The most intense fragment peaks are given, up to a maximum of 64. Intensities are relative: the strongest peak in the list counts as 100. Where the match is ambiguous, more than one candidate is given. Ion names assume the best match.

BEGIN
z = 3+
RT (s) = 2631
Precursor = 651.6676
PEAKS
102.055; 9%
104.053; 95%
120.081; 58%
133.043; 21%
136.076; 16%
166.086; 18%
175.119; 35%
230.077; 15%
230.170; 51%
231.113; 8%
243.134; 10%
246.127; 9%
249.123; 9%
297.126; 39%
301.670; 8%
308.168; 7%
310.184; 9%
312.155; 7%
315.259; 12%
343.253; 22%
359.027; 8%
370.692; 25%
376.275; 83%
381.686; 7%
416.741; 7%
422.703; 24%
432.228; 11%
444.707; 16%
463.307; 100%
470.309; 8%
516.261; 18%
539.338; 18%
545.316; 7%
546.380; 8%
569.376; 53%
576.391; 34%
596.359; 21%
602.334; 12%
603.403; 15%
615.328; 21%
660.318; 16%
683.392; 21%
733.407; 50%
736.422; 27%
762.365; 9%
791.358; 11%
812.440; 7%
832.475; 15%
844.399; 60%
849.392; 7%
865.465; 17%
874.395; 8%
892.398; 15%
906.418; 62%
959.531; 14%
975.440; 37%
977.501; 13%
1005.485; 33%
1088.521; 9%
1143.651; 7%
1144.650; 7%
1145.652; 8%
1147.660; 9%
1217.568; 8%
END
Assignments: 102.055 -> imm E, 104.053 -> imm M, 133.043 -> imm C(cam), 230.170 -> cleaved tag, 376.275 -> y_1, 463.307 -> y_2, 516.261 -> b_3, 576.391 -> y_3, 615.328 -> b_4, 736.422 -> y_4, 844.399 -> b_6, 865.465 -> y_5, 975.440 -> b_7, 1088.521 -> b_8, 1217.568 -> b_9
Proposed peptides:
* (tmt)-GNDVNDMLEC(cam)LSK(tmt): very high
Modified residues: a TMT 6/10/11-plex tag on the N-terminus, carbamidomethylation on C10 and a TMT 6/10/11-plex tag on K13; Share of listed intensity explained: 41%; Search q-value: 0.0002; Protein match: Chemotaxis protein CheA (DQK91_17850, A0A6P1ZFE8); Residues: 271-283; Taxon: Oceanidesulfovibrio marinus; Neutral mass: 1951.981 Da; Residues the ladder does not order: G1-D3, N5-D6

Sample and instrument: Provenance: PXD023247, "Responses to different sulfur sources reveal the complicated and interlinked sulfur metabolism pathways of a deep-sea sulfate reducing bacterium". Taxon: Oceanidesulfovibrio marinus. Recorded for this sample: run type: fraction series; strain: CS1; material: cells. Protein digestion was performed with trypsin. The instrument in this experiment was Q Exactive Plus; ions were fragmented by HCD.